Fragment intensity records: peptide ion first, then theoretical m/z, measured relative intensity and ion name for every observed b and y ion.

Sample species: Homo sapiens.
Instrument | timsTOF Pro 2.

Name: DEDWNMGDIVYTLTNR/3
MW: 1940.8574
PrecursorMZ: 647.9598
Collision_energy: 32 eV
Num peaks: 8
360.104 95 b3
390.210 62 y3
503.294 60 y4
604.341 60 y5
767.405 25 y6
791.266 32 b6
866.473 25 y7
963.315 100 b8

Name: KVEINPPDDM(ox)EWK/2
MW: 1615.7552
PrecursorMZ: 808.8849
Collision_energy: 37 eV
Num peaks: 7
357.213 63 b3
584.340 51 b5
609.270 24 y4
724.297 73 y5
778.446 100 b7
1033.430 100 y8
1260.557 29 y10

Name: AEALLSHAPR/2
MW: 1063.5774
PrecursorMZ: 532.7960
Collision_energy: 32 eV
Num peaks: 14
201.087 21 b2
272.124 17 b3
272.172 52 y2
343.209 19 y3
385.208 21 b4
480.268 28 y4
498.292 7 b5
567.300 73 y5
585.324 14 b6
680.384 100 y6
722.383 21 b7
793.420 3 b8
793.468 7 y7
864.505 22 y8

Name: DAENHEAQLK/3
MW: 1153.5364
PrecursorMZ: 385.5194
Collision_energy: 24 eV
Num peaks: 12
260.197 98 y2
363.201 100 y6 2+
388.255 21 y3
420.222 91 y7 2+
459.293 43 y4
484.743 56 y8 2+
520.262 72 y9 2+
567.216 41 b5
588.335 87 y5
696.258 47 b6
725.394 48 y6
839.437 26 y7

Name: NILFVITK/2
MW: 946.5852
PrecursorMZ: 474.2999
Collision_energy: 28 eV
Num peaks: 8
228.134 12 b2
248.160 75 y2
341.218 54 b3
361.245 38 y3
460.313 56 y4
607.381 63 y5
720.465 100 y6
833.549 18 y7

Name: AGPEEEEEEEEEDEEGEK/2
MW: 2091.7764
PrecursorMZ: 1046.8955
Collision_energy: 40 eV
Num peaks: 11
333.177 62 y3
355.161 100 b4
462.219 60 y4
591.262 41 y5
613.246 21 b6
742.289 47 b7
835.332 52 y7
871.332 69 b8
964.374 78 y8
1000.374 47 b9
1222.459 45 y10

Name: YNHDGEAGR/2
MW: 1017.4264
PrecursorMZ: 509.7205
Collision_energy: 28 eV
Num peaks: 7
278.114 25 b2
303.178 14 y3
415.172 15 b3
489.242 18 y5
530.199 17 b4
604.269 100 y6
741.327 18 y7

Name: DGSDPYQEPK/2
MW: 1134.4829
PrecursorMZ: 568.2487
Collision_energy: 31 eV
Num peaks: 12
244.166 20 y2
260.088 5 b3
373.208 24 y3
375.115 26 b4
472.167 22 b5
501.267 14 y4
635.231 5 b6
664.330 28 y5
761.383 100 y6
763.289 11 b7
876.410 19 y7
963.442 25 y8